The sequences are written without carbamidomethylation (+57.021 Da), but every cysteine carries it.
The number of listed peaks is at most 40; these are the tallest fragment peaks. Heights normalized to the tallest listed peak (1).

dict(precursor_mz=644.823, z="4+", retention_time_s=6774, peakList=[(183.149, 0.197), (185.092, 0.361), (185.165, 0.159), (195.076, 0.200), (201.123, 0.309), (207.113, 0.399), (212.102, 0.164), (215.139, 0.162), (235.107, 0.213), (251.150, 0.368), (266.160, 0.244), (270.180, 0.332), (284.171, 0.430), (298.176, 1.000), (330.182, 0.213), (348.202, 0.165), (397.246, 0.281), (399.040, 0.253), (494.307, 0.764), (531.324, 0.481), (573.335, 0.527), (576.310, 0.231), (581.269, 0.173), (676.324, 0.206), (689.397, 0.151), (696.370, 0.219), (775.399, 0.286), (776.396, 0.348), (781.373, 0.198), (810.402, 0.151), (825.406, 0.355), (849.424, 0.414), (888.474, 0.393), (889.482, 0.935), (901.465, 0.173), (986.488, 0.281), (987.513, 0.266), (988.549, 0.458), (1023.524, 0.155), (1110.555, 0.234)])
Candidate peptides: {"FSLLSQHDISFYEALESDPLHK": "90%"}
PTMs: none
Formula: C118H174N28O37
Cleavages seen: 6 of 21
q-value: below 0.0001
Organism: Homo sapiens
Order taken from the database: L3-L15, S17-D18, P19-L20, H21-K22
Peak annotations: 284.17 -> y2 +HK, 494.31 -> y4 +PL, 696.37 -> y6 +SD, 825.41 -> y7 +E, 810.40 -> y21+++, 235.11 -> b2 +FS, 266.16 -> y2-H2O, 330.18 -> b3-H2O, 1023.52 -> b9-H2O, 1110.56 -> b10-H2O, 207.11 -> a2, 348.20 -> internal PLH

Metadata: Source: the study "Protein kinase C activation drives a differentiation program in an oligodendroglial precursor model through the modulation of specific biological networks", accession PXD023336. The sample originates from Homo sapiens. The protein sample was treated with trypsin for digestion. The instrument in this experiment was Q Exactive; ions were fragmented by HCD.